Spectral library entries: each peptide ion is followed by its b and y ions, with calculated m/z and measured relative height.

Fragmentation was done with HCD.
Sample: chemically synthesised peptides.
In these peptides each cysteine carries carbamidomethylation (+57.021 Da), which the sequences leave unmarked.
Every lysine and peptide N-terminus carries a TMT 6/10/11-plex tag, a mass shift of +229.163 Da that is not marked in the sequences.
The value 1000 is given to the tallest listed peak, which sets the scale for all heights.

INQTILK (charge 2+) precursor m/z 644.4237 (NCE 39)
376.276:1000 y(1)
343.254:860 b(1)
489.360:710 y(2)
686.403:470 b(4)
945.593:440 y(6)
457.297:380 b(2)
602.444:350 y(3)
703.492:350 y(4)
585.356:340 b(3)
799.488:340 b(5)
912.572:230 b(6)
831.550:120 y(5)

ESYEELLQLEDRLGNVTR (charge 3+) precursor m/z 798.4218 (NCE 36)
408.246:1000 y(7)²⁺
867.393:964 b(5)
175.119:696 y(1)
980.477:679 b(6)
465.759:357 y(8)²⁺
738.351:357 b(4)
1018.026:339 y(17)²⁺
1093.562:339 b(7)
1010.015:303 b(15)²⁺
1110.073:268 b(17)²⁺
359.213:250 b(1)
659.383:232 y(6)
763.936:232 y(13)²⁺
609.308:179 b(3)
546.299:161 y(5)
828.457:161 y(14)²⁺
1221.620:161 b(8)
446.245:143 b(2)
815.485:143 y(7)
1578.774:143 b(11)
1059.554:125 y(9)
974.510:107 y(16)²⁺
867.941:89 b(12)²⁺
276.167:71 y(2)
892.979:71 y(15)²⁺
586.823:54 y(10)²⁺
650.852:54 y(11)²⁺
1334.704:54 b(9)
1463.747:54 b(10)
375.235:36 y(3)
489.278:36 y(4)
530.281:36 y(9)²⁺
707.394:36 y(12)²⁺
924.483:36 b(13)²⁺
952.994:36 b(14)²⁺

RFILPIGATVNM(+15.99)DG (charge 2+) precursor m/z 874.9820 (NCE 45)
513.837:1000 b(7)²⁺
386.271:614 b(1)
759.508:477 b(4)
549.355:398 b(8)²⁺
646.424:352 b(3)
533.340:307 b(2)
1026.666:284 b(7)
599.879:136 b(9)²⁺
338.102:125 y(3)
969.645:80 b(6)
1097.703:80 b(8)
191.066:68 y(2)
856.561:68 b(5)
1198.751:34 b(9)

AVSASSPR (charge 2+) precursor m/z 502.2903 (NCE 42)
175.119:1000 y(1)
645.377:1000 b(5)
301.207:919 b(1)
487.308:709 b(3)
558.345:581 b(4)
732.409:484 b(6)
400.276:452 b(2)
703.373:419 y(7)
272.172:403 y(2)
604.305:242 y(6)
359.204:194 y(3)

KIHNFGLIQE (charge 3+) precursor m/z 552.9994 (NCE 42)
578.356:1000 b(6)²⁺
476.311:590 b(4)²⁺
419.289:370 b(3)²⁺
549.845:290 b(5)²⁺
634.898:120 b(7)²⁺
148.060:110 y(1)
350.760:80 b(2)²⁺
587.428:80 b(1)
294.218:60 b(1)²⁺
276.119:30 y(2)
700.512:30 b(2)
837.571:10 b(3)

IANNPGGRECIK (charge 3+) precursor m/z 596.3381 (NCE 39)
376.276:1000 y(1)
343.254:750 b(1)
642.377:720 b(4)
528.334:700 b(3)
414.291:480 b(2)
649.390:340 y(3)
489.360:290 y(2)
778.433:280 y(4)
573.319:180 y(8)²⁺
722.880:160 y(11)²⁺
853.473:90 b(7)
1145.630:90 y(8)
796.451:70 b(6)
505.291:40 b(8)²⁺
649.827:40 b(10)²⁺
630.340:30 y(9)²⁺
687.362:30 y(10)²⁺